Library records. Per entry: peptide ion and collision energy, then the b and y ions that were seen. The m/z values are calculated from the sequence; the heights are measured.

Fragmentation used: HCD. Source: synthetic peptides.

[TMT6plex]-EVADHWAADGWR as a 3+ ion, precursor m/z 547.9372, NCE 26
175.119 | 6.0 (y1+)
359.213 | 1.0 (b1+)
391.206 | 91.0 (b5++)
418.220 | 30.0 (y3+)
431.204 | 9.0 (y7++)
458.281 | 2.0 (b2+)
484.245 | 53.0 (b6++)
499.733 | 19.0 (y8++)
519.764 | 39.0 (b7++)
529.318 | 13.0 (b3+)
533.247 | 10.0 (y4+)
555.282 | 11.0 (b8++)
604.284 | 47.0 (y5+)
612.796 | 21.0 (b9++)
641.307 | 6.0 (b10++)
642.299 | 2.0 (y11++)
644.345 | 66.0 (b4+)
675.321 | 100.0 (y6+)
734.346 | 2.0 (b11++)
781.404 | 49.0 (b5+)
861.400 | 47.0 (y7+)

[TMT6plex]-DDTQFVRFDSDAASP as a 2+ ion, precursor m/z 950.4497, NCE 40
116.071 | 53.0 (y1+)
203.103 | 32.0 (y2+)
345.197 | 33.0 (b1+)
460.224 | 75.0 (b2+)
546.288 | 18.0 (b7++)
561.272 | 14.0 (b3+)
619.822 | 4.0 (b8++)
677.335 | 56.0 (b9++)
689.330 | 60.0 (b4+)
720.841 | 6.0 (y13++)
778.365 | 100.0 (b11++)
813.883 | 22.0 (b12++)
836.399 | 56.0 (b5+)
849.402 | 11.0 (b13++)
892.918 | 8.0 (b14++)
935.467 | 26.0 (b6+)
965.432 | 3.0 (y9+)
1064.501 | 3.0 (y10+)
1211.569 | 12.0 (y11+)
1339.628 | 3.0 (y12+)
1353.664 | 4.0 (b9+)
1440.696 | 12.0 (b10+)
1555.723 | 9.0 (b11+)

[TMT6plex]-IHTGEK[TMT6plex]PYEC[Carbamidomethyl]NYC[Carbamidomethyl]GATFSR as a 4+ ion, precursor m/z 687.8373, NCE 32
175.119 | 7.0 (y1+)
240.660 | 3.0 (b2++)
255.637 | 2.0 (y4++)
262.151 | 6.0 (y2+)
291.184 | 4.0 (b3++)
319.695 | 2.0 (b4++)
343.254 | 6.0 (b1+)
375.566 | 16.0 (b6+++)
384.216 | 7.0 (b5++)
399.682 | 8.0 (y7++)
407.917 | 5.0 (b7+++)
409.219 | 11.0 (y3+)
462.271 | 8.0 (b8+++)
480.313 | 12.0 (b2+)
481.213 | 5.0 (y8++)
505.285 | 20.0 (b9+++)
510.267 | 24.0 (y4+)
558.629 | 20.0 (b10+++)
562.845 | 100.0 (b6++)
581.304 | 16.0 (y5+)
596.643 | 41.0 (b11+++)
638.326 | 100.0 (y6+)
650.998 | 28.0 (b12+++)
692.903 | 15.0 (b8++)
704.341 | 3.0 (b13+++)
723.348 | 2.0 (b14+++)
757.424 | 34.0 (b9++)
767.425 | 4.0 (b5+)
798.356 | 74.0 (y7+)
837.440 | 14.0 (b10++)
894.461 | 45.0 (b11++)
961.420 | 16.0 (y8+)
975.993 | 15.0 (b12++)
1075.463 | 6.0 (y9+)
1084.519 | 3.0 (b14++)
1235.493 | 3.0 (y10+)

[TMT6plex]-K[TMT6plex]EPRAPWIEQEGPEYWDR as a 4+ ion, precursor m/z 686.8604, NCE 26
175.119 | 16.0 (y1+)
290.146 | 8.0 (y2+)
358.739 | 12.0 (b2++)
433.196 | 40.0 (y6++)
441.936 | 8.0 (b7+++)
461.706 | 20.0 (y7++)
476.225 | 16.0 (y3+)
479.631 | 28.0 (b8+++)
522.645 | 88.0 (b9+++)
565.331 | 84.0 (b10+++)
590.257 | 4.0 (y9++)
608.345 | 100.0 (b11+++)
627.353 | 60.0 (b12+++)
639.289 | 20.0 (y4+)
662.401 | 20.0 (b7++)
702.718 | 8.0 (b14+++)
718.943 | 24.0 (b8++)
768.331 | 4.0 (y5+)
783.464 | 32.0 (b9++)
847.493 | 12.0 (b10++)
865.384 | 20.0 (y6+)
912.014 | 16.0 (b11++)
922.405 | 28.0 (y7+)
940.525 | 12.0 (b12++)
1051.448 | 12.0 (y8+)

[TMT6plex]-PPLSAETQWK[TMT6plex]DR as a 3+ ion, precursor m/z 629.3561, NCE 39
175.119 | 100.0 (y1+)
290.146 | 6.2 (y2+)
324.206 | 2.1 (y3++)
327.223 | 8.3 (b1+)
417.245 | 7.3 (y4++)
481.274 | 6.2 (y5++)
531.798 | 36.5 (y6++)
537.360 | 19.8 (b3+)
596.320 | 4.2 (y7++)
624.392 | 26.0 (b4+)
647.404 | 5.2 (y3+)
675.354 | 12.5 (y9++)
695.429 | 26.0 (b5+)
731.896 | 6.2 (y10++)
780.423 | 52.1 (y11++)
798.961 | 4.2 (b10++)
824.472 | 25.0 (b6+)
833.483 | 9.4 (y4+)
856.475 | 42.7 (b11++)
925.519 | 5.2 (b7+)
961.542 | 4.2 (y5+)
1053.578 | 6.2 (b8+)
1062.589 | 8.3 (y6+)
1191.632 | 5.2 (y7+)
1262.669 | 6.2 (y8+)
1349.701 | 11.5 (y9+)
1462.785 | 4.2 (y10+)
1559.838 | 15.6 (y11+)

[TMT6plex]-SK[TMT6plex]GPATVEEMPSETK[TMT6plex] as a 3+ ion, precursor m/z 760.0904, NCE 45
317.202 | 12.0 (b1+)
337.734 | 7.0 (b2++)
366.244 | 26.0 (b3++)
376.276 | 54.0 (y1+)
395.729 | 2.0 (y5++)
414.771 | 8.0 (b4++)
450.289 | 63.0 (b5++)
477.323 | 51.0 (y2+)
500.813 | 100.0 (b6++)
550.347 | 42.0 (b7++)
606.366 | 25.0 (y3+)
614.869 | 59.0 (b8++)
674.460 | 13.0 (b2+)
679.390 | 18.0 (b9++)
693.398 | 50.0 (y4+)
731.482 | 11.0 (b3+)
790.451 | 59.0 (y5+)
899.571 | 11.0 (b5+)
921.491 | 7.0 (y6+)
1000.619 | 13.0 (b6+)
1050.534 | 2.0 (y7+)
1099.688 | 5.0 (b7+)
1179.576 | 3.0 (y8+)
1228.730 | 8.0 (b8+)
1357.773 | 4.0 (b9+)

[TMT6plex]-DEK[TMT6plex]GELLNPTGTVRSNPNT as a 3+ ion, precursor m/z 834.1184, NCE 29
331.161 | 8.0 (y3+)
345.197 | 7.0 (b1+)
416.252 | 3.0 (b3++)
444.763 | 2.0 (b4++)
474.240 | 4.0 (b2+)
509.284 | 49.0 (b5++)
565.827 | 53.0 (b6++)
572.291 | 8.0 (y11++)
622.369 | 51.0 (b7++)
629.313 | 2.0 (y12++)
679.390 | 100.0 (b8++)
688.337 | 2.0 (y6+)
727.916 | 4.0 (b9++)
778.440 | 7.0 (b10++)
787.406 | 2.0 (y7+)
806.951 | 3.0 (b11++)
831.498 | 1.0 (b3+)
857.475 | 2.0 (b12++)
888.453 | 2.0 (y8+)
907.009 | 1.0 (b13++)
945.475 | 12.0 (y9+)
1014.058 | 3.0 (y17++)
1017.562 | 4.0 (b5+)
1046.522 | 7.0 (y10+)
1078.579 | 4.0 (y18++)
1085.597 | 5.0 (b16++)
1130.646 | 5.0 (b6+)
1143.575 | 38.0 (y11+)
1243.730 | 4.0 (b7+)
1257.618 | 14.0 (y12+)
1357.773 | 7.0 (b8+)
1370.702 | 4.0 (y13+)
1483.786 | 2.0 (y14+)

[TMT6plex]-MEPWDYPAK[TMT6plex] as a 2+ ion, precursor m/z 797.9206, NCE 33
354.218 | 1.0 (y4++)
361.211 | 33.0 (b1+)
376.276 | 33.0 (y1+)
447.313 | 7.0 (y2+)
490.253 | 100.0 (b2+)
544.366 | 84.0 (y3+)
553.298 | 2.0 (y7++)
587.306 | 6.0 (b3+)
707.429 | 98.0 (y4+)
773.385 | 8.0 (b4+)
822.456 | 15.0 (y5+)
888.412 | 100.0 (b5+)
1008.535 | 7.0 (y6+)
1051.476 | 25.0 (b6+)
1105.588 | 61.0 (y7+)
1219.566 | 4.0 (b8+)
1234.631 | 11.0 (y8+)

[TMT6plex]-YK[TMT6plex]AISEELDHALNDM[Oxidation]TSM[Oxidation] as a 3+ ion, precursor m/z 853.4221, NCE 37
166.053 | 18.0 (y1+)
253.085 | 18.0 (y2+)
354.133 | 2.0 (y3+)
375.749 | 2.0 (b2++)
393.234 | 4.0 (b1+)
411.268 | 7.0 (b3++)
467.810 | 10.0 (b4++)
511.326 | 2.0 (b5++)
575.847 | 7.0 (b6++)
640.369 | 20.0 (b7++)
696.911 | 9.0 (b8++)
754.424 | 100.0 (b9++)
821.529 | 4.0 (b3+)
822.953 | 30.0 (b10++)
858.472 | 18.0 (b11++)
915.014 | 3.0 (b12++)
934.613 | 2.0 (b4+)
1029.549 | 5.0 (b14++)
1279.730 | 3.0 (b7+)
1507.841 | 5.0 (b9+)

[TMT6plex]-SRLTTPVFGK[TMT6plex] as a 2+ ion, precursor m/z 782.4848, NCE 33
317.202 | 5.0 (b1+)
376.276 | 76.0 (y1+)
433.297 | 71.0 (y2+)
473.303 | 54.0 (b2+)
566.340 | 12.0 (b8++)
580.366 | 71.0 (y3+)
586.387 | 13.0 (b3+)
624.387 | 16.0 (y9++)
679.434 | 9.0 (y4+)
687.435 | 13.0 (b4+)
776.487 | 100.0 (y5+)
788.483 | 34.0 (b5+)
877.534 | 23.0 (y6+)
978.582 | 26.0 (y7+)
984.604 | 25.0 (b7+)
1091.666 | 37.0 (y8+)
1131.672 | 22.0 (b8+)
1188.694 | 15.0 (b9+)

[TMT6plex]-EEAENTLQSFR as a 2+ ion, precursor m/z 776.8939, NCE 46
175.119 | 86.0 (y1+)
322.187 | 22.0 (y2+)
359.213 | 83.0 (b1+)
409.219 | 15.0 (y3+)
488.255 | 96.0 (b2+)
537.278 | 10.0 (y4+)
559.292 | 73.0 (b3+)
650.362 | 10.0 (y5+)
688.335 | 100.0 (b4+)
751.410 | 5.0 (y6+)
802.378 | 76.0 (b5+)
865.453 | 10.0 (y7+)
903.426 | 23.0 (b6+)
994.495 | 2.0 (y8+)
1016.510 | 3.0 (b7+)
1065.532 | 7.0 (y9+)
1194.575 | 5.0 (y10+)

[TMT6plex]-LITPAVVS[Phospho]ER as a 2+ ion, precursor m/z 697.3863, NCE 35
175.119 | 65.0 (y1+)
304.162 | 29.0 (y2+)
343.254 | 100.0 (b1+)
456.338 | 63.0 (b2+)
557.386 | 61.0 (b3+)
725.476 | 38.0 (b5+)
824.544 | 29.0 (b6+)
923.613 | 6.0 (b7+)

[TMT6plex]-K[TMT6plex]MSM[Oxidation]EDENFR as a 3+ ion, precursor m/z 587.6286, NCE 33
175.119 | 75.0 (y1+)
294.218 | 25.0 (b1++)
359.738 | 25.0 (b2++)
403.254 | 25.0 (b3++)
436.230 | 33.3 (y3+)
476.772 | 8.3 (b4++)
541.293 | 16.7 (b5++)
565.273 | 100.0 (y4+)
598.806 | 50.0 (b6++)
663.328 | 25.0 (b7++)
680.300 | 16.7 (y5+)
720.349 | 33.3 (b8++)
793.883 | 16.7 (b9++)
809.342 | 8.3 (y6+)

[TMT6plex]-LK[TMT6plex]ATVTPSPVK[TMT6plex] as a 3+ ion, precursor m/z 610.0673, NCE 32
286.702 | 24.0 (y3++)
330.218 | 4.0 (y4++)
343.254 | 3.0 (b1+)
350.760 | 4.0 (b2++)
376.276 | 20.0 (y1+)
378.744 | 13.0 (y5++)
386.278 | 6.0 (b3++)
429.268 | 6.0 (y6++)
436.802 | 33.0 (b4++)
475.344 | 7.0 (y2+)
486.336 | 45.0 (b5++)
536.860 | 100.0 (b6++)
572.397 | 49.0 (y3+)
585.387 | 1.0 (b7++)
628.903 | 25.0 (b8++)
659.429 | 18.0 (y4+)
700.512 | 1.0 (b2+)
726.963 | 4.0 (b10++)
743.474 | 4.0 (y10++)
756.482 | 66.0 (y5+)
771.549 | 2.0 (b3+)
857.529 | 18.0 (y6+)
872.597 | 6.0 (b4+)
956.598 | 4.0 (y7+)
971.665 | 10.0 (b5+)
1057.646 | 2.0 (y8+)
1072.713 | 18.0 (b6+)
1128.683 | 2.0 (y9+)
1256.798 | 4.0 (b8+)